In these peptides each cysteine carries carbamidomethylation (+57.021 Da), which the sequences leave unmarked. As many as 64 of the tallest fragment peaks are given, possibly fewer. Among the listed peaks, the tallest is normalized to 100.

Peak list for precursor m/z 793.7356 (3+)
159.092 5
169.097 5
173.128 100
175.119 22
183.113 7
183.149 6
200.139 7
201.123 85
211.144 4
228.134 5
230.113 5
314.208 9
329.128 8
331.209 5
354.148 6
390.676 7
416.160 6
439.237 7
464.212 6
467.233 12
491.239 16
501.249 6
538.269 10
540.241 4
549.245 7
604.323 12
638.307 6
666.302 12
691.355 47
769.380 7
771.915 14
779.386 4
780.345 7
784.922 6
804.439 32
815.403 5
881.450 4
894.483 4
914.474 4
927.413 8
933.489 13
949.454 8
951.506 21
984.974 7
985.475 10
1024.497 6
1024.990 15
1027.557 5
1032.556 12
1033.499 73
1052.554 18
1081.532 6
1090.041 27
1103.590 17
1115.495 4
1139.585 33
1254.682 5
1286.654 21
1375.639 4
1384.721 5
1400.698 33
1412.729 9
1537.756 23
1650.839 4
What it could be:
- TVLPACSLHNFSTFLSICGVR	very strong
PTMs: only the fixed ones
Calculated mass: 2378.1875 Da
Mass error: -1.1 ppm
Backbone bonds with an ion: 17 of 20
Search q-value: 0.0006
Taxon: Drosophila melanogaster
Residues the ladder does not order: T1-V2, C6-S7, G19-V20
Interpreted peaks: y1 at 175.119 | y3 at 331.209 | y4 at 491.239 | y5 at 604.323 | y6 at 691.355 | y7 at 804.439 | y8 at 951.506 | y9 at 1052.554 | y10 at 1139.585 | y11 at 1286.654 | y12 at 1400.698 | y13 at 1537.756 | y13^2+ at 769.380 | y14 at 1650.839 | y16^2+ at 949.454 | y17^2+ at 984.974 | y18^2+ at 1033.499 | y19^2+ at 1090.041 | b2 at 201.123 | b3 at 314.208 | b18^2+ at 1024.990 | y8-H2O at 933.489 | y18-H2O^2+ at 1024.497 | y19-NH3^2+ at 1081.532 | b2-H2O at 183.113 | b10-H2O^2+ at 538.269 | b14-H2O^2+ at 779.386 | a2 at 173.128 | int(PA) at 169.097 | int(LP-CO) at 183.149 | int(LP) at 211.144 | int(PAC) at 329.128 | int(PACS) at 416.160 | int(PACSLH) at 666.302 | y17^2+ 13C at 985.475

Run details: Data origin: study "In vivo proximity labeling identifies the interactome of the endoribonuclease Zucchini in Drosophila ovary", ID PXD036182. Derived from Drosophila melanogaster. Ovaries lysed in SDS, acetone precipitated, urea denatured, reduced, alkylated, trypsin digested; biotinylated peptides enriched on streptavidin beads and eluted with acetonitrile/TFA; label-free LC-MS/MS on Orbitrap Eclipse. The sample: material: ovary; genotype: transgenic Zucchini-TurboID; treatment: bait: Zucchini-TurboID; extract: streptavidin-enriched biotinylated peptides. The digest was prepared with trypsin. MS2 spectra: HCD, acquired on Orbitrap Eclipse.